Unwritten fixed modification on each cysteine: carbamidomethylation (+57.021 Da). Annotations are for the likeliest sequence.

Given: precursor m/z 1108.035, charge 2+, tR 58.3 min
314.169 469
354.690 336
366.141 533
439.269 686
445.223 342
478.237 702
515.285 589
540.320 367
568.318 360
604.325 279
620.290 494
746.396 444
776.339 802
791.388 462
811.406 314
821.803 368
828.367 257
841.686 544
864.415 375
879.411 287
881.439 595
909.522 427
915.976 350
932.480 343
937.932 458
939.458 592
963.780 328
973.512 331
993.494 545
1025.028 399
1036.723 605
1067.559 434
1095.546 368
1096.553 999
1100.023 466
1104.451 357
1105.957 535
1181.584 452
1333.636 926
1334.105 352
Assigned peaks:
478.24: y4
791.39: y7 +DVV
1333.64: y13
439.27: b3 +(+26)-LLW
568.32: b4 +E
811.41: b6 +NE
939.46: b8 +AG
1095.55: b10 +GV
864.42: b7-H2O
540.32: a4
1067.56: a10
314.17: int(DVV)
Call: (+26)-LLWENEAGGVEEADVVEMAK, uncertain
Neutral mass: 2214.055 Da

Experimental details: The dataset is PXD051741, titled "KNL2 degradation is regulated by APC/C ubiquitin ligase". Sample origin: Arabidopsis thaliana. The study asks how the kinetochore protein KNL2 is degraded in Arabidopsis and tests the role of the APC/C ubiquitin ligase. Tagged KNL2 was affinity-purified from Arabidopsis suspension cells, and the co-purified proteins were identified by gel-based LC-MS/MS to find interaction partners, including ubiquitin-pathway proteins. Peptides were produced with trypsin as the protease. Run on maXis.